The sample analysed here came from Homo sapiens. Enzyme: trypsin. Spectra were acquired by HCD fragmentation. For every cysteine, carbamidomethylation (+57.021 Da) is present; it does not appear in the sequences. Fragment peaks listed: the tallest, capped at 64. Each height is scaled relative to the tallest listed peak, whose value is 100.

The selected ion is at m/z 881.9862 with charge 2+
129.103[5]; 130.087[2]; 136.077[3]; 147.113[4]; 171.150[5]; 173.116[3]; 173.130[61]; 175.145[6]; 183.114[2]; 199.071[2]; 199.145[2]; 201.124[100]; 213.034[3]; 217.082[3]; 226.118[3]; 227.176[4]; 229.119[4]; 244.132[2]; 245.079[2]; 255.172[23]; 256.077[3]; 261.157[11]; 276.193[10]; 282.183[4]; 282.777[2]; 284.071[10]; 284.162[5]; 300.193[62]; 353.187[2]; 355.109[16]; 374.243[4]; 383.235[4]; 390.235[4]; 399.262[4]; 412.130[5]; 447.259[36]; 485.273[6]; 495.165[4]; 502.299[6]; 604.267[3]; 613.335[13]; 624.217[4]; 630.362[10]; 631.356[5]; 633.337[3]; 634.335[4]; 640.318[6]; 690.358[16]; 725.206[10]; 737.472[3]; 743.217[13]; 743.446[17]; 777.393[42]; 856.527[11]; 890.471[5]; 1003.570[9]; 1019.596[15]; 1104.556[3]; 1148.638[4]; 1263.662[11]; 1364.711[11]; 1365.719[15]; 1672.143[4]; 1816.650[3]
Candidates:
  SLVVTN(+0.98)EYLLQQLNK, 0.99
Modifications: deamidation on N6 | Molecular formula: C79H131N19O26 | Monoisotopic mass: 1761.9513 Da | Share of listed intensity explained: 59% | Cleavages seen: 13 of 14 | Protein match: Leucine-rich repeat-containing protein 36 (LRRC36, Q1X8D7) | Location: 683-697
Ions assigned:
m/z 201.124: b2
m/z 300.193: b3
m/z 173.130: a2
m/z 743.446: y6
m/z 1019.596: y8
m/z 1365.719: y11 13C
m/z 613.335: y5-NH3
m/z 856.527: y7
m/z 1364.711: y11
m/z 261.157: y2
m/z 1263.662: y10
m/z 630.362: y5
m/z 485.273: y4-NH3
m/z 502.299: y4
m/z 129.103: y1-H2O
m/z 171.150: internal-VV-CO
m/z 282.183: b3-H2O
m/z 1148.638: y9
m/z 399.262: b4
m/z 227.176: internal-LL
m/z 147.113: y1
m/z 374.243: y3
m/z 136.077: immonium Y
m/z 217.082: internal-TN(+0.98)
m/z 130.087: y1-NH3
m/z 183.114: b2-H2O
m/z 199.071: internal-TN(+0.98)-H2O
m/z 244.132: y2-NH3
m/z 245.079: internal-N(+0.98)E
m/z 199.145: internal-VV